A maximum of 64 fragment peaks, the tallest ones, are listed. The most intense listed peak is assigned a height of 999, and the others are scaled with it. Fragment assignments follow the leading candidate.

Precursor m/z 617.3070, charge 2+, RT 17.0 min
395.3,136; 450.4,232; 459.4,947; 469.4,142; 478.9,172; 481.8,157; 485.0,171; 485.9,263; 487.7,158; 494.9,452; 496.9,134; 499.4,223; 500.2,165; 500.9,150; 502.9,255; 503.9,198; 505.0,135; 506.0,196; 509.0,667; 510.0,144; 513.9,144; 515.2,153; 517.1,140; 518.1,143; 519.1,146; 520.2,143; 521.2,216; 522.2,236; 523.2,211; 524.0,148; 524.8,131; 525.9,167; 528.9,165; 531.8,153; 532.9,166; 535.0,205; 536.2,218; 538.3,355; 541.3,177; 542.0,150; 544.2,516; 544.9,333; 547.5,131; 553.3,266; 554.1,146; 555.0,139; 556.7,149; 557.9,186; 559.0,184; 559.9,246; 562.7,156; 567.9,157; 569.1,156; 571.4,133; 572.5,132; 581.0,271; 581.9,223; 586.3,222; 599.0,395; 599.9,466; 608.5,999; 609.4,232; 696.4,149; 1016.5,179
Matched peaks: 696.4 y6+, 538.3 b4+, 459.4 b7++ +HNQ, 1016.5 b8+ +V, 509.0 b8++, 521.2 b4-NH3+, 395.3 a3+ or b6++, 544.2 b9++ or y9-H2O++, 608.5 precursor-H2O++
Candidate: ERHDHNQVAK
ID confidence: fairly confident, 95%
Chemical formula: C50H80N20O17; Mass error: -1.3 ppm; Backbone bonds with an ion: 3 of 9; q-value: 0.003; Measured neutral mass: 1232.599 Da

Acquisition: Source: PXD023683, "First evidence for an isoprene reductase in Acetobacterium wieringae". The sample: organism: enrichment culture (Acetobacterium wieringae and Comamonas sp.); material: cells; medium: H2/bicarbonate minimal medium; treatment: no isoprene; time: 10 days. Cleaved with trypsin. Spectra were recorded on Orbitrap Fusion Lumos using HCD fragmentation. MS2 resolution: low (0.5 m/z tolerance).